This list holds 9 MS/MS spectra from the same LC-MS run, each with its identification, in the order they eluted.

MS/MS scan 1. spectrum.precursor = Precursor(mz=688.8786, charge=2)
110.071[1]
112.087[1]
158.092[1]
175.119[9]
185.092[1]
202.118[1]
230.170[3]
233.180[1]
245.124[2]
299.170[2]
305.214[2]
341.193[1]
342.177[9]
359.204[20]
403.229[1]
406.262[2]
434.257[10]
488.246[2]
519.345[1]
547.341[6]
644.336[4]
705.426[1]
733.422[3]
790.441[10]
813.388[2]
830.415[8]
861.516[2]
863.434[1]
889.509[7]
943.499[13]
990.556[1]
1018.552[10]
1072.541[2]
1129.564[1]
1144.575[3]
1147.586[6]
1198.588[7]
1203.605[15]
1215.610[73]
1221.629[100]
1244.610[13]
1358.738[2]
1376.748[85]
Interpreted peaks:
imm R-17	112.087
y1-17	158.092
y1	175.119
y2-17	245.124
tag ion	305.214
y3-18	341.193
y3-17	342.177
y3	359.204
a1	406.262
b1	434.257
y4	488.246
a2	519.345
b2	547.341
y6	644.336
a3	705.426
b3	733.422
b4	790.441
y7-17	813.388
y7	830.415
a5	861.516
b5	889.509
y8	943.499
a6	990.556
b6	1018.552
precursor	1376.748
Ranked matches:
1. [TMTpro]-EIWGVEPSR [high]
Mods: a TMTpro tag on the N-terminus
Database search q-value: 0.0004

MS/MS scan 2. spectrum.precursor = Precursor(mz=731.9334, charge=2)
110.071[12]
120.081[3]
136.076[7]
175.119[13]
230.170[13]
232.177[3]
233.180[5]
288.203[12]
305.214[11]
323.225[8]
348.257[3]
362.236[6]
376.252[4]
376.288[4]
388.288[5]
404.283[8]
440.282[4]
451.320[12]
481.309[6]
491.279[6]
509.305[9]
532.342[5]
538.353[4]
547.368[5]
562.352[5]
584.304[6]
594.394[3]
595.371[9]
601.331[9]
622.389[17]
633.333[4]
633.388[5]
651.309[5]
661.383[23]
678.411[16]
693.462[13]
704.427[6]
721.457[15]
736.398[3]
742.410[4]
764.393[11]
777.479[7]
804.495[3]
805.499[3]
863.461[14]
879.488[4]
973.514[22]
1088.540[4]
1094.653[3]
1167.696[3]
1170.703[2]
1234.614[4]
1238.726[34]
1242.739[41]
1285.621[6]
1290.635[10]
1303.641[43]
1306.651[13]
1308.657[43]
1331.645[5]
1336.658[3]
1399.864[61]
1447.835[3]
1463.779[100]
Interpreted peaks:
imm F	120.081
tag ion	305.214
b1	362.236
y1	451.320
a2	481.309
b2	509.305
y2	538.353
a3	594.394
y3	595.371
b3	622.389
y4-64	678.411
a4	693.462
b4	721.457
y4	742.410
y5-64	777.479
b5-64	804.495
Ranked matches:
1. [TMTpro]-GFLVM[Oxidation]GSK[TMTpro] [fairly high]
Mods: a TMTpro tag on the N-terminus, oxidation on M5 and a TMTpro tag on K8
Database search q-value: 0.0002

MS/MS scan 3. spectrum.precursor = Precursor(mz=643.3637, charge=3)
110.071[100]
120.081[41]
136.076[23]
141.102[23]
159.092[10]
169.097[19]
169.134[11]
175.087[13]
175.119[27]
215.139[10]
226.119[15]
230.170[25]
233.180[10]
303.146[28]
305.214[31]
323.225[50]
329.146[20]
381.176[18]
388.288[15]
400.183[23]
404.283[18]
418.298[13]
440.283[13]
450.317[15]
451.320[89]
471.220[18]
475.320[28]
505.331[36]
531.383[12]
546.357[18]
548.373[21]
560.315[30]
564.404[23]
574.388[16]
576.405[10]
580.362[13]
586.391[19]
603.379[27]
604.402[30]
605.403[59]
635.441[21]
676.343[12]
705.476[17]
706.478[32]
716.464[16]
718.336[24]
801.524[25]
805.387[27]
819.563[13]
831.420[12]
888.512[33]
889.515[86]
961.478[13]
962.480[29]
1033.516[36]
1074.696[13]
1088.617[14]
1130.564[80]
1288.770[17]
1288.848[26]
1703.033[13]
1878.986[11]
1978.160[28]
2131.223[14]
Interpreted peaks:
y1	175.119
tag ion	305.214
b1	404.283
b2	505.331
y5	560.315
a3	576.405
b3-18	586.391
b3	604.402
Ranked matches:
1. [TMTpro]-VTVPVPAGVEDGQTVR [fairly high]
Mods: a TMTpro tag on the N-terminus
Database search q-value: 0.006

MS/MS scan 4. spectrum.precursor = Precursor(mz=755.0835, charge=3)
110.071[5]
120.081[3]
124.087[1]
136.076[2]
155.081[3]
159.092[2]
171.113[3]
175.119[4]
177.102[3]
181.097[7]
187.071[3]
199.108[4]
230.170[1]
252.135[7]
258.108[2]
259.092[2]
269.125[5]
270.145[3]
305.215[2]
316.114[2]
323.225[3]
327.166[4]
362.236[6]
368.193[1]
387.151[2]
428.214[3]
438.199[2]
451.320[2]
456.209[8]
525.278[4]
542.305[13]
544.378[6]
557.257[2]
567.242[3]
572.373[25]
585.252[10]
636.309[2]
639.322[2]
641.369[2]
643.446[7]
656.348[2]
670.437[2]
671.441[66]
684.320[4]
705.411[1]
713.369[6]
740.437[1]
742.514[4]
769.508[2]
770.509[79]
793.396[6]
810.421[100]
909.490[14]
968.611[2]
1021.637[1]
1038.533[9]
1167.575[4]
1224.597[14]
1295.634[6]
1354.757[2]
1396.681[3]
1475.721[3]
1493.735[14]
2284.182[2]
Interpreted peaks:
int(PG)	155.081
int(PT-28)	171.113
y1	175.119
int(PT-18)	181.097
int(GE)	187.071
int(PT)	199.108
int(PTA-18)	252.135
int(AGE)	258.108
int(EE)	259.092
int(PGN)	269.125
int(PTA)	270.145
tag ion	305.215
int(GEE)	316.114
int(PTAG)	327.166
b1	362.236
int(VPGN)	368.193
int(AGEE)	387.151
int(PTAGE)	456.209
y5-17	525.278
y5	542.305
a3	544.378
b3	572.373
int(PTAGEE)	585.252
y6-17	639.322
a4	643.446
y6	656.348
b4	671.441
y7	713.369
a5	742.514
b5	770.509
y8-17	793.396
y8	810.421
y9	909.490
b7	968.611
b8-18	1021.637
y10	1038.533
y11	1167.575
y12	1224.597
y13	1295.634
b11	1354.757
y14	1396.681
y15-18	1475.721
y15	1493.735
Ranked matches:
1. [TMTpro]-GPIVVPTAGEEVPGNPGNVR [high]
Mods: a TMTpro tag on the N-terminus
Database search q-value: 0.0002

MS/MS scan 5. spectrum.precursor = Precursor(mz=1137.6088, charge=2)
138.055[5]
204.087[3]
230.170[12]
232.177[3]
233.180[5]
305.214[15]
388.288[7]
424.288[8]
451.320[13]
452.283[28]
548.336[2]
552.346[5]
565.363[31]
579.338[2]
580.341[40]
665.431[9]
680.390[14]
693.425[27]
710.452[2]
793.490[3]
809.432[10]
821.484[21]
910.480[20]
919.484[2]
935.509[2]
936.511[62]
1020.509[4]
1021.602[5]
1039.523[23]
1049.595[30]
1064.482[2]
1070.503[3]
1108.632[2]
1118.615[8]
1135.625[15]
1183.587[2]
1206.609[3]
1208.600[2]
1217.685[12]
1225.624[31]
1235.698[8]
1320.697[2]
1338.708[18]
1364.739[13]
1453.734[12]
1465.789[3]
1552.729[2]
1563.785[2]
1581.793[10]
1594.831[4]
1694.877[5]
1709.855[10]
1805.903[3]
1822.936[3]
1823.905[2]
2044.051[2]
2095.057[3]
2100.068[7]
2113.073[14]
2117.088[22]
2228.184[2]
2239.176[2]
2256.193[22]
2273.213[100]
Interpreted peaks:
tag ion	305.214
a1	424.288
y1	451.320
b1	452.283
y2-17	548.336
a2	552.346
y2	565.363
b2	580.341
a3	665.431
y3	680.390
b3	693.425
a4	793.490
y4	809.432
b4	821.484
y5	910.480
b5-17	919.484
b5	936.511
a6	1021.602
y6	1039.523
b6	1049.595
b7-18	1118.615
y8-17	1208.600
b8-18	1217.685
y8	1225.624
b8	1235.698
y9-18	1320.697
y9	1338.708
b9	1364.739
y10	1453.734
b10	1465.789
y11-18	1563.785
y11	1581.793
b11	1594.831
y12	1694.877
b12	1709.855
b13-18	1805.903
y13	1822.936
b13	1823.905
Ranked matches:
1. [TMTpro]-FQIQDISVETEDNK[TMTpro] [high]
Mods: a TMTpro tag on the N-terminus and a TMTpro tag on K14
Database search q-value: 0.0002

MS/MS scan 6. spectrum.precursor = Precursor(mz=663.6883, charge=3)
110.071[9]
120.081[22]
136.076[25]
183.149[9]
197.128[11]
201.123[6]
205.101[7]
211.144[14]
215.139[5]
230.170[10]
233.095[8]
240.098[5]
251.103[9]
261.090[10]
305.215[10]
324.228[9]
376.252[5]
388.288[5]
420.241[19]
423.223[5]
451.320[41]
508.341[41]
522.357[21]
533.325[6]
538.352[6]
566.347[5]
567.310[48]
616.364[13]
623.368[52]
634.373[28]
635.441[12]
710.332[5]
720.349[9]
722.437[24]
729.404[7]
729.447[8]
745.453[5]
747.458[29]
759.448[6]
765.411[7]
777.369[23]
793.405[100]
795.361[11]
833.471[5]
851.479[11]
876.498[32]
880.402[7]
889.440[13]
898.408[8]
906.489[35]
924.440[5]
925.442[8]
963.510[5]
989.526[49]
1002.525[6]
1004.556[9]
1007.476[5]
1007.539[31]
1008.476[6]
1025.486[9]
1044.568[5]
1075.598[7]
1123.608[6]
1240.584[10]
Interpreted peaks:
imm F	120.081
int(LT-18)	197.128
int(TM-28)	205.101
int(LT)	215.139
int(TM)	233.095
int(ME)	261.090
tag ion	305.215
b1	420.241
y1	451.320
y2	508.341
b2	567.310
y3	623.368
y4	722.437
a4	765.411
b4	793.405
y5-18	833.471
y5	851.479
b5	906.489
b6-18	989.526
b6	1007.539
Ranked matches:
1. [TMTpro]-DFPELTMEVDGK[TMTpro] [high]
Mods: a TMTpro tag on the N-terminus and a TMTpro tag on K12
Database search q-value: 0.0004

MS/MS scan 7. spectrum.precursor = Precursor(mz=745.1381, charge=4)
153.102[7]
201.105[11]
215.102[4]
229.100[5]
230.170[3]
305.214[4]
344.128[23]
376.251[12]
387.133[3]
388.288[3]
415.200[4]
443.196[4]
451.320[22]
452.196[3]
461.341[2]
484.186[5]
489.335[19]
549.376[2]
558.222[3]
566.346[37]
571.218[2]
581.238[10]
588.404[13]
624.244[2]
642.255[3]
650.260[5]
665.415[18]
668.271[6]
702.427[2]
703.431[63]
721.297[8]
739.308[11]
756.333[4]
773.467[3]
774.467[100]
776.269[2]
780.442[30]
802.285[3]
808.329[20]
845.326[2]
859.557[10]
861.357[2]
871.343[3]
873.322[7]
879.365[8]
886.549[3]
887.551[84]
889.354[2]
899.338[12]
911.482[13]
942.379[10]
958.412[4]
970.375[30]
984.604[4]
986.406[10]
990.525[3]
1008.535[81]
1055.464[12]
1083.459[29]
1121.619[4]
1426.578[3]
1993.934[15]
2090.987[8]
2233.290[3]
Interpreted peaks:
int(PM-28)	201.105
int(VD)	215.102
int(PM)	229.100
tag ion	305.214
int(PMD)	344.128
b1	376.251
int(PC[Carbamidomethyl]E)	387.133
int(PMDV)	443.196
y1	451.320
int(PPPC[Carbamidomethyl])	452.196
a2	461.341
int(PPC[Carbamidomethyl]E)	484.186
b2	489.335
int(PMDVD)	558.222
y2	566.346
int(PPC[Carbamidomethyl]ES)	571.218
int(PPPC[Carbamidomethyl]E)	581.238
b3	588.404
int(PPC[Carbamidomethyl]ESA)	642.255
y3	665.415
int(PPPC[Carbamidomethyl]ES)	668.271
b4	703.431
b5	774.467
y4	780.442
a6	859.557
b6	887.551
y5	911.482
b7	984.604
y6-18	990.525
y6	1008.535
y7	1121.619
y15	1993.934
y16	2090.987
Ranked matches:
1. [TMTpro]-AIVDALPPPC[Carbamidomethyl]ESAC[Carbamidomethyl]ALPMDVDK[TMTpro] [high]
Mods: a TMTpro tag on the N-terminus, carbamidomethylation on C10, carbamidomethylation on C14 and a TMTpro tag on K22
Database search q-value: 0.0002

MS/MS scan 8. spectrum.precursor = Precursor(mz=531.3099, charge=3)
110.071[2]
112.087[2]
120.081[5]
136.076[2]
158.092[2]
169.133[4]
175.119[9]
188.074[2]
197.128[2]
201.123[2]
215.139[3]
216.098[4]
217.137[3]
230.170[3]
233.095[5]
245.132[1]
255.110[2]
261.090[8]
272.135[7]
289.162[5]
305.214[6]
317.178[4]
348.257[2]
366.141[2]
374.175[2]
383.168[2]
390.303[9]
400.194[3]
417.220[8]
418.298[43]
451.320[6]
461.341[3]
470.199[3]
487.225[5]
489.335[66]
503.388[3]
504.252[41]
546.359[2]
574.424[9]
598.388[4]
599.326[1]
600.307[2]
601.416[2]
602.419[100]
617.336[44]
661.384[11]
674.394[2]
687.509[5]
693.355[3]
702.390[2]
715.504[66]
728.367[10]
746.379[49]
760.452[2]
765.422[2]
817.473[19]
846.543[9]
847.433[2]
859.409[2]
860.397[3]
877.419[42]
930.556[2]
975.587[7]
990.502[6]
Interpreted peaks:
imm R-17	112.087
y1-17	158.092
y1	175.119
int(LS)	201.123
int(SQ)	216.098
int(LM-28)	217.137
int(ME-28)	233.095
int(LM)	245.132
int(ME)	261.090
y2-17	272.135
y2	289.162
tag ion	305.214
int(LME)	374.175
a1	390.303
y3-17	400.194
y3	417.220
b1	418.298
a2	461.341
y4-17	487.225
b2	489.335
y4	504.252
a3	574.424
y5-18	599.326
y5-17	600.307
b3	602.419
y5	617.336
a4	687.509
b4	715.504
y6-18	728.367
y6	746.379
b5	846.543
y7-18	859.409
y7-17	860.397
y7	877.419
b6	975.587
y8	990.502
Ranked matches:
1. [TMTpro]-LALLMELSQNR [high]
Mods: a TMTpro tag on the N-terminus
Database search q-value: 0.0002

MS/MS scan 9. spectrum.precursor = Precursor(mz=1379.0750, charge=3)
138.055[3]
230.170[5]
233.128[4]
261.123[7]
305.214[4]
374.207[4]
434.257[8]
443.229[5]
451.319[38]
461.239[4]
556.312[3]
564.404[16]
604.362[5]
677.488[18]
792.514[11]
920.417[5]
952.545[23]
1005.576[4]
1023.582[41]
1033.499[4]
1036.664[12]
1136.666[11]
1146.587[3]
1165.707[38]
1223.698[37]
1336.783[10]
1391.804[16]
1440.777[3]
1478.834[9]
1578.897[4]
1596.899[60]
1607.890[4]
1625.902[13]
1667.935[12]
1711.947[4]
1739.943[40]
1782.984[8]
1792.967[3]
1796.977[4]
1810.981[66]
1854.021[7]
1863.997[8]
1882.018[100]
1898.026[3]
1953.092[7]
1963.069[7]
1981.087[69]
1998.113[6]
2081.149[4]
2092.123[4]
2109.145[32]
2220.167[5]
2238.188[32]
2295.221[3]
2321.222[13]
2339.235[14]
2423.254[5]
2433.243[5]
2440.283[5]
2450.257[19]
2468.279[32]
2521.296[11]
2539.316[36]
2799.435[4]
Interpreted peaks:
int(PY-28)	233.128
int(PY)	261.123
tag ion	305.214
int(PYI)	374.207
b1	434.257
y1	451.319
int(PYIS)	461.239
y2	564.404
b3	604.362
y3	677.488
y4	792.514
y5	952.545
y6-18	1005.576
y6	1023.582
b4	1036.664
y7	1136.666
b5	1165.707
y8	1223.698
y9	1336.783
b7	1391.804
b8	1478.834
y11-18	1578.897
y11	1596.899
b9-18	1607.890
b9	1625.902
y12	1667.935
a10	1711.947
b10	1739.943
a11	1782.984
b11-18	1792.967
y13	1796.977
b11	1810.981
a12	1854.021
b12-18	1863.997
b12	1882.018
y14	1898.026
a13	1953.092
b13-18	1963.069
b13	1981.087
a14	2081.149
b14-17	2092.123
b14	2109.145
b15-18	2220.167
b15	2238.188
b16-18	2321.222
b16	2339.235
a17	2440.283
b17-18	2450.257
b17	2468.279
b18-18	2521.296
b18	2539.316
b20	2799.435
Ranked matches:
1. [TMTpro]-EGIK[TMTpro]EPESFNAAVQETEAPYISIAC[Carbamidomethyl]DLIK[TMTpro] [high]
Mods: a TMTpro tag on the N-terminus, a TMTpro tag on K4, carbamidomethylation on C25 and a TMTpro tag on K29
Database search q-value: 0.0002

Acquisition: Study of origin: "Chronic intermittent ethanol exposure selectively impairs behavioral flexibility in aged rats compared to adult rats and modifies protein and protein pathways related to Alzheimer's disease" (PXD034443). Organism of origin: Rattus norvegicus. Conditions of this sample: material: hippocampus; time: young adult (8 weeks old at start); tmt mix: ethanol gavage and water gavage rats; fraction: 23. Protease: trypsin. Spectrometer: Q Exactive HF.